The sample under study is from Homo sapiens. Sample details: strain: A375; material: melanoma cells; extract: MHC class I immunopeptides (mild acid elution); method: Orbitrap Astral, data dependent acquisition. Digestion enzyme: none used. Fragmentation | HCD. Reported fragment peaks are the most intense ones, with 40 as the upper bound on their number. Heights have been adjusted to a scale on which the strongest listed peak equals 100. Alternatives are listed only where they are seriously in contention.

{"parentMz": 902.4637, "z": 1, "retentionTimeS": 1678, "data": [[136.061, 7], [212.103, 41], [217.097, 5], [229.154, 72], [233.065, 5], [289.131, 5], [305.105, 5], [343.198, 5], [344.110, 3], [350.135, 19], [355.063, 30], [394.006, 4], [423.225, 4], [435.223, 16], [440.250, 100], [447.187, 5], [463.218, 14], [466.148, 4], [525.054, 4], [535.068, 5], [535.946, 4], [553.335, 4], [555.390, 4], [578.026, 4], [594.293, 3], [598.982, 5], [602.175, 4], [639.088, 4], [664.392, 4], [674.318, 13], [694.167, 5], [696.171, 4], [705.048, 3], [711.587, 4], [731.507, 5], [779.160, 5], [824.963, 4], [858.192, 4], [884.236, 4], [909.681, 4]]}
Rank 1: FSDIPNPI 0.99
Formula: C42H63N9O13
Calculated monoisotopic mass: 901.4545 Da
Explained intensity: 65%
Bond coverage: 4 of 7
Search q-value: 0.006
Protein match: Alpha-S1-casein (CSN1S1, P02662)
Organism: Bos taurus
Neutral mass: 901.456 Da
Stretches of unproven order: F1-D3, P7-I8
Peak identities:
mz,ion
212.103,internal PN
229.154,y2
343.198,y3
350.135,b3
423.225,y4-NH3
435.223,a4
440.250,y4
463.218,b4
553.335,y5
674.318,b6